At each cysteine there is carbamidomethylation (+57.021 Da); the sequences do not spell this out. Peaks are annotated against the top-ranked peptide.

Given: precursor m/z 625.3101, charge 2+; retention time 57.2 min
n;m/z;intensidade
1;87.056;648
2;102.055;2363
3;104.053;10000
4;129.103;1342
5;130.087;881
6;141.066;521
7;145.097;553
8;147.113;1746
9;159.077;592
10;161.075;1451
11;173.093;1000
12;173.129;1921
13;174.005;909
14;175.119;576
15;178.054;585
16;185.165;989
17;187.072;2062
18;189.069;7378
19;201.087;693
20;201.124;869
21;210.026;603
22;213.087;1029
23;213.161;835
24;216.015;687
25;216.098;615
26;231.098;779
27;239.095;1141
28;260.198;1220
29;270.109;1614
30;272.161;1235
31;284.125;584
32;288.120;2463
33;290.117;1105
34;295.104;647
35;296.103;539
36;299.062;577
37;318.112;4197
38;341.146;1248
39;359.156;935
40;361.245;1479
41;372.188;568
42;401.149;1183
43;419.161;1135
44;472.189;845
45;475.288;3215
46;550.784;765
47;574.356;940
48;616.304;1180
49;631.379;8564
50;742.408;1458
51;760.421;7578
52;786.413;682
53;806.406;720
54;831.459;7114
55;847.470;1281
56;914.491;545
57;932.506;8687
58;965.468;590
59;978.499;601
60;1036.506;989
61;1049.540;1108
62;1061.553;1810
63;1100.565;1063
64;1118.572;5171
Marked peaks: 147.113 [y1], 260.198 [y2], 361.245 [y3], 475.288 [y4], 574.356 [y5], 631.379 [y6], 760.421 [y7], 831.459 [y8], 932.506 [y9], 1061.553 [y10], 1118.572 [y11], 189.069 [b2], 318.112 [b3], 419.161 [b4], 129.103 [y1-H2O], 130.087 [y1-NH3], 742.408 [y7-H2O], 914.491 [y9-H2O], 1100.565 [y11-H2O], 550.784 [y11-H2O++], 401.149 [b4-H2O], 472.189 [b5-H2O], 161.075 [a2], 290.117 [a3], 616.304 [precursor-H2O++], 145.097 [int. TA-CO], 159.077 [int. GE-CO], 173.093 [int. TA], 187.072 [int. GE], 201.087 [int. AE], 213.087 [int. ET-H2O], 216.098 [int. NT], 231.098 [int. ET], 270.109 [int. GET-H2O], 288.120 [int. GET], 359.156 [int. GETA], 372.188 [int. GVNT], 87.056 [immonium N], 102.055 [immonium E], 104.053 [immonium M]
Assignment: MGETAEGVNTLK
Reliability: 99%
Molecular formula: C51H88N14O20S
Calculated mass: 1248.6020 Da
Error: +2.9 ppm
Matched intensity: 83%
Protein match: Glycerol-3-phosphate dehydrogenase [NAD(P)+] (gpsA, Q9I3A8)
Residues: 276-287
Species: Pseudomonas aeruginosa
Observed mass: 1248.606 Da

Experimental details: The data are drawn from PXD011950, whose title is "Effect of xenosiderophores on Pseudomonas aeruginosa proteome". The sample under study is from Pseudomonas aeruginosa PAO1. The sample: strain: PAO1; material: cell lysate; medium: iron-starvation medium. The digesting enzyme was trypsin. Instrument | Q Exactive.